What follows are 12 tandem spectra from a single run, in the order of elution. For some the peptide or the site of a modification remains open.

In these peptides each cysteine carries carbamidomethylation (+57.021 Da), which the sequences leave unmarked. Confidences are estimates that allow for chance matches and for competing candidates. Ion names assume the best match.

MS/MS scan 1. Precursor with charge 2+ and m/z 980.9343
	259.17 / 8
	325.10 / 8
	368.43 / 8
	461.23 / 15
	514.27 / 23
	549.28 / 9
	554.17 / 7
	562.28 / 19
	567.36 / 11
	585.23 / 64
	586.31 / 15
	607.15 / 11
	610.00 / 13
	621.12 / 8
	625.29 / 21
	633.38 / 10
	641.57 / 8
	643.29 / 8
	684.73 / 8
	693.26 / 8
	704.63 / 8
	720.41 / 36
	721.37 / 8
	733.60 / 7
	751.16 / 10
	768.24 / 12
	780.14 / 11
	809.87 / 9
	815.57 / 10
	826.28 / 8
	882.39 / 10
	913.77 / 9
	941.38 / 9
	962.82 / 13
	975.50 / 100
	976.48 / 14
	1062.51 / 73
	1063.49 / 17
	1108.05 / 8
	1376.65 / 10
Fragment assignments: no assignments
Proposed peptide: not identified

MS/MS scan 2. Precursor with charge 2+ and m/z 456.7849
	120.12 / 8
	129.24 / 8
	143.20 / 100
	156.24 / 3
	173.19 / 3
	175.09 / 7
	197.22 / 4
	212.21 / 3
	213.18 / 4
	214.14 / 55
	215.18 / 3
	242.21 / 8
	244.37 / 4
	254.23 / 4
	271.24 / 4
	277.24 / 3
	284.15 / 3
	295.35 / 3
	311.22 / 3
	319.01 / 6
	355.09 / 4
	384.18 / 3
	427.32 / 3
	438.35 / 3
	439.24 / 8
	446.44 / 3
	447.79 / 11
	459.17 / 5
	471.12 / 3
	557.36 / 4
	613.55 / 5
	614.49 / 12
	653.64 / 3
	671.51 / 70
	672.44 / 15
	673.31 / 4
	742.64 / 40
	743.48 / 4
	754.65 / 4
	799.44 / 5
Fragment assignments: no assignments
Proposed peptide: no reliable match

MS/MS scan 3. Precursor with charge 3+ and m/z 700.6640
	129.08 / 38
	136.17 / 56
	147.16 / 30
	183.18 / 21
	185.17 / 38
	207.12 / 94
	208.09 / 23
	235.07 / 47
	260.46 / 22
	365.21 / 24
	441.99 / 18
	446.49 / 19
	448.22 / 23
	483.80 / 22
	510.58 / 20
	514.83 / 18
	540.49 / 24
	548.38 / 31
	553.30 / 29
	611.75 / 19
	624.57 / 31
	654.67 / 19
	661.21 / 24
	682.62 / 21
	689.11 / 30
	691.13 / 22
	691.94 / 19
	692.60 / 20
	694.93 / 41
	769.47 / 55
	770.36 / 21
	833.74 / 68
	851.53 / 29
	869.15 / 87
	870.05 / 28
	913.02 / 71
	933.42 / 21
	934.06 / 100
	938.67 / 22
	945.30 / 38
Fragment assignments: no assignments
Proposed peptide: no reliable match

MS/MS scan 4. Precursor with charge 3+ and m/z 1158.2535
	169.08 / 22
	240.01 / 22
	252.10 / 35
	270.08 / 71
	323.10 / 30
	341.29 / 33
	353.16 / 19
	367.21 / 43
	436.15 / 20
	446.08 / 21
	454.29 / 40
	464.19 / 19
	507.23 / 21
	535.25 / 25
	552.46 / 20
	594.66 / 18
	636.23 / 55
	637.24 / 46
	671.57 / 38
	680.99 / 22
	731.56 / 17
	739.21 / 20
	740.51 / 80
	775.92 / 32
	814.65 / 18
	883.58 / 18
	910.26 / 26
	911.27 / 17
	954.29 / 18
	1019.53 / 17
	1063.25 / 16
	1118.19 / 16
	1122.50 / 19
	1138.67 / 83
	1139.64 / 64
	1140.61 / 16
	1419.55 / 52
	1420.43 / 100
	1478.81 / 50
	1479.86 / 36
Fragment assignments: no assignments
Proposed peptide: no reliable match

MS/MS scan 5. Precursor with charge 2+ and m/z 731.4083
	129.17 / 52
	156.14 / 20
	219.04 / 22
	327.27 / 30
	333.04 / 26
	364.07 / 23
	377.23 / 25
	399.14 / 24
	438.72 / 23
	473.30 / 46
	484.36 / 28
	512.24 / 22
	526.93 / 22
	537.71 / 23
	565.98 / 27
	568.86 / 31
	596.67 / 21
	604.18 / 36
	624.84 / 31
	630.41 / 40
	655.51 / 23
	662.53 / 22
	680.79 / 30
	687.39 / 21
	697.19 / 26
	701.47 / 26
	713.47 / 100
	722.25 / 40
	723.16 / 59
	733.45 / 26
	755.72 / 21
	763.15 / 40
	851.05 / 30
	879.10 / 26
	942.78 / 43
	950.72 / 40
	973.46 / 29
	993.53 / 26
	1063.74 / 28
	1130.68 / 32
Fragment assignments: no assignments
Proposed peptide: no peptide assigned

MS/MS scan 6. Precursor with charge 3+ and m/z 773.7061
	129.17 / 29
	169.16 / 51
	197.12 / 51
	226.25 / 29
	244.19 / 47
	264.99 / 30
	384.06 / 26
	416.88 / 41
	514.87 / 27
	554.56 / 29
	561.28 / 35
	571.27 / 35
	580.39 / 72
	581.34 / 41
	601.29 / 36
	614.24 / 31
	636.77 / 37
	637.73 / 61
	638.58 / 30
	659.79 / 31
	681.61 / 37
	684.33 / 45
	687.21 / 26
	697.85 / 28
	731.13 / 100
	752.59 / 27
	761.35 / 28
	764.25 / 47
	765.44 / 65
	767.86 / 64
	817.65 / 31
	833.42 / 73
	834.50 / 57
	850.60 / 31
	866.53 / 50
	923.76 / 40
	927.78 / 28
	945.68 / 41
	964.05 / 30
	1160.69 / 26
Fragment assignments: no assignments
Proposed peptide: unknown

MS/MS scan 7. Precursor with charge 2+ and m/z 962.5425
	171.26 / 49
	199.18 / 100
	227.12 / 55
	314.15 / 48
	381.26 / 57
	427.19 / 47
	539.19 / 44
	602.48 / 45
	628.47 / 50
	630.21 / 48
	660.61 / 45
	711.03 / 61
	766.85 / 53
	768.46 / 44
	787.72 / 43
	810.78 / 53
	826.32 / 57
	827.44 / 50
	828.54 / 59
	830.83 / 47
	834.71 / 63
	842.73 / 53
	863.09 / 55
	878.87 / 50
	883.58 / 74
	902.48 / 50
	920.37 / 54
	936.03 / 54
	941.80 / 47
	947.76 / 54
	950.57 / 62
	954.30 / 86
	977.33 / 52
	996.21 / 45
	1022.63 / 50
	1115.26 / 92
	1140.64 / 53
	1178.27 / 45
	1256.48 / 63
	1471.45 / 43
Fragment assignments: no assignments
Proposed peptide: not identified

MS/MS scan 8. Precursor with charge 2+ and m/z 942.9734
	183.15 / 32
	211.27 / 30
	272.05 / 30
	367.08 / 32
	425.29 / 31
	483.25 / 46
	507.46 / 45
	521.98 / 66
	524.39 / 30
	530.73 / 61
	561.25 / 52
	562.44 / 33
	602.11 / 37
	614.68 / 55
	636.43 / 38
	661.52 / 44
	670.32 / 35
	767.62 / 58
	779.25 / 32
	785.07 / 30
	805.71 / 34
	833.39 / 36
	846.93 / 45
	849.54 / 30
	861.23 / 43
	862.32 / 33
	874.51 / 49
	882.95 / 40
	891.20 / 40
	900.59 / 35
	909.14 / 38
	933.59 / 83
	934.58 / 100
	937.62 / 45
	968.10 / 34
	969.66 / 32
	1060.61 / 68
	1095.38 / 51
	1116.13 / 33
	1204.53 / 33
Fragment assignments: no assignments
Proposed peptide: no peptide assigned

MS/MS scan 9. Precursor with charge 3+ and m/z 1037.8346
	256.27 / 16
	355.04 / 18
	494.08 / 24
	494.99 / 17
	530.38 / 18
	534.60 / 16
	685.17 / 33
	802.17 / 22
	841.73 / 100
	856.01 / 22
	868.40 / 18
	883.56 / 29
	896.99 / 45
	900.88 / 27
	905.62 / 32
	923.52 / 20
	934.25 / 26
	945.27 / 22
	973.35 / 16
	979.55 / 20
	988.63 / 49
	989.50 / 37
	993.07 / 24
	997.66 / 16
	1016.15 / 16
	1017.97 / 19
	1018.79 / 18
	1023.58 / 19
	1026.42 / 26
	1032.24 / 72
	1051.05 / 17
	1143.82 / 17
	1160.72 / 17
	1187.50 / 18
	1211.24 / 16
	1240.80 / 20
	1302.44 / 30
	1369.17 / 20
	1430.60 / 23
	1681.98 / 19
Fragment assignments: no assignments
Proposed peptide: not identified

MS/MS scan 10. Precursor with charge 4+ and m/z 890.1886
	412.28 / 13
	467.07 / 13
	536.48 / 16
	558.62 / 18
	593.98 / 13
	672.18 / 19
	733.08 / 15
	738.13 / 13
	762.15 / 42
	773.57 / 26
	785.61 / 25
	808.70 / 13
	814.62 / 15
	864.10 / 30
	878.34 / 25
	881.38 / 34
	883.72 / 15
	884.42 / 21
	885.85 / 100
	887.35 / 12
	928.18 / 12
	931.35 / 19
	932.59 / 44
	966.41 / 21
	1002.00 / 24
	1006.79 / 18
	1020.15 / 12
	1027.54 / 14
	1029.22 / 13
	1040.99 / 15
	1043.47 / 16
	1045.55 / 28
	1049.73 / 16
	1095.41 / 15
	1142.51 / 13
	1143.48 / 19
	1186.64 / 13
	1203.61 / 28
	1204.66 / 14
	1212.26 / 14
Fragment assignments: no assignments
Proposed peptide: no peptide assigned

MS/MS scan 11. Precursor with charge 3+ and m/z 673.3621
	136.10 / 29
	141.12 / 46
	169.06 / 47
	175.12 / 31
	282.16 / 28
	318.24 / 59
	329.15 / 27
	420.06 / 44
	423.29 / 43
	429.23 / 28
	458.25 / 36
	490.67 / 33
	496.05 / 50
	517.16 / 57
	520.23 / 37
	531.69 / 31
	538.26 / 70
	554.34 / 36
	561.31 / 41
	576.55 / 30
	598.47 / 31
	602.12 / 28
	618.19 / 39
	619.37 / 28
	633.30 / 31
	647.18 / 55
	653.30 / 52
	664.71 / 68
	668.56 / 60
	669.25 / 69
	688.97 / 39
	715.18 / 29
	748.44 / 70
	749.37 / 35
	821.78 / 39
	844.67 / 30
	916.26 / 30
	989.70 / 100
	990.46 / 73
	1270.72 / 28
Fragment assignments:
- b7+, 748.44
- b5+, 538.26
- b6++, 318.24
- b8++, 423.29
- y5+, 561.31
- b7+ M+1, 749.37
- y1+, 175.12
- y12+, 1270.72
Proposed peptide: HDVSVPIPAIPAFLEAADR
Match confidence: almost certain
Calculated monoisotopic mass: 2017.0633 Da; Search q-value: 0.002; Organism: Methylorubrum extorquens

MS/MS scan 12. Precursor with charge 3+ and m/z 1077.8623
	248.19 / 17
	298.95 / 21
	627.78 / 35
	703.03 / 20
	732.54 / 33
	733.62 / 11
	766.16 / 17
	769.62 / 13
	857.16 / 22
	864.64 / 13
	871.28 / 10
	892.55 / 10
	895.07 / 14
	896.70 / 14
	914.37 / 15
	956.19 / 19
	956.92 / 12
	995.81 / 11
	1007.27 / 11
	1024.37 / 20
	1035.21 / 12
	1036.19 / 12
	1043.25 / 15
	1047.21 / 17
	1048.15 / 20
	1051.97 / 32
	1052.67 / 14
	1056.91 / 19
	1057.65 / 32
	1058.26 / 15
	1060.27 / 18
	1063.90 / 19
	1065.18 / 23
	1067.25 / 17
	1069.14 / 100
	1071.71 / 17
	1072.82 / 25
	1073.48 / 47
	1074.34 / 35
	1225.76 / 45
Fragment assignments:
- y8+, 732.54
- b12+, 1057.65
- y3+, 248.19
- b16++, 766.16
- y8+ M+1, 733.62
Proposed peptide: LLGAVGVSGDTSDNDEICALAGIEAAGLKGETGA
Match confidence: about even

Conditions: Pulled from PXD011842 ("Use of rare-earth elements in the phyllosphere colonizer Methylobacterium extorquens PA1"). Sampled organism(s): Methylorubrum extorquens PA1. Sample details: strain: PA1; material: bacterial cells; setting: in planta (Arabidopsis thaliana phyllosphere). The protease used was trypsin. Run on Orbitrap Fusion, fragmented with HCD. Fragment m/z values are accurate only to about 0.5.